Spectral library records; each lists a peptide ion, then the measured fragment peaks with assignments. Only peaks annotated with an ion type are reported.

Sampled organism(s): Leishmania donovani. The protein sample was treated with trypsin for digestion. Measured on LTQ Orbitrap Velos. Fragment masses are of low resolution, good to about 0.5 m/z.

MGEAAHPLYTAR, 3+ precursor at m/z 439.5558
175.11 / 20 y1
246.16 / 28 y2
318.05 / 33 b3
371.11 / 15 b4-H2O
500.20 / 14 y9²⁺
510.33 / 31 y4
564.99 / 32 y10²⁺
593.54 / 100 y11²⁺
623.39 / 11 y5
703.36 / 12 y6-NH3
720.42 / 34 y6
How sure: 99%